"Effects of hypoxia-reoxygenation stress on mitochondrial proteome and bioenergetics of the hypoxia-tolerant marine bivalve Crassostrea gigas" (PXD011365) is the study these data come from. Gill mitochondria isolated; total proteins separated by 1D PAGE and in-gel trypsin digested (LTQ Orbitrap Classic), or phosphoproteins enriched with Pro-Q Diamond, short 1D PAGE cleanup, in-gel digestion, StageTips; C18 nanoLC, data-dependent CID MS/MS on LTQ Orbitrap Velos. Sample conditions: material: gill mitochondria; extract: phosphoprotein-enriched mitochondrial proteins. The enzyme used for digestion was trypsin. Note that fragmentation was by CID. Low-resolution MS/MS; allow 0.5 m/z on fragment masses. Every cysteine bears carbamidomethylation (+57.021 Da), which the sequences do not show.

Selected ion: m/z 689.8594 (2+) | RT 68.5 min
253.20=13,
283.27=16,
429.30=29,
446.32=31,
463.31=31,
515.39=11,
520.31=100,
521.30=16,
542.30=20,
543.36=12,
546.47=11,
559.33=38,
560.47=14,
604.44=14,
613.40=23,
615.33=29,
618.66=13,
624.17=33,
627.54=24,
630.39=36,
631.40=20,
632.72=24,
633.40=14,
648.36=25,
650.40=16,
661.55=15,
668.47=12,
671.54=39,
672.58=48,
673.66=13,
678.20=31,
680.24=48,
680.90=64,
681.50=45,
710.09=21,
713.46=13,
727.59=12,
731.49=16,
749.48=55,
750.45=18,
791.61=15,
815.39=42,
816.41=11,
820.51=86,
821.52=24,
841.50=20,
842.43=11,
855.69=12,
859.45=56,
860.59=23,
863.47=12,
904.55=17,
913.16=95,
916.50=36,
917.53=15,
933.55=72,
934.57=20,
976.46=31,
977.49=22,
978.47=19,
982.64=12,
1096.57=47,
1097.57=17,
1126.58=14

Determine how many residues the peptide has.
Peptide length = 13 residues.

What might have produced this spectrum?
* NPAYIATQGPLPH, high

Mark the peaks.
253.20,y2
283.27,b3
429.30,b4-NH3
446.32,b4
463.31,y4
520.31,y5
521.30,y5 iso1
542.30,b5-NH3
559.33,b5
560.47,b5 iso1
613.40,b6-NH3
630.39,b6
648.36,y6
680.90,precursor-H2O²⁺
713.46,b7-H2O
731.49,b7
749.48,y7
750.45,y7 iso1
820.51,y8
821.52,y8 iso1
841.50,b8-H2O
859.45,b8
860.59,b8 iso1
916.50,b9
917.53,b9 iso1
933.55,y9
934.57,y9 iso1
1096.57,y10
1097.57,y10 iso1
1126.58,b11

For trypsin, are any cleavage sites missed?
No.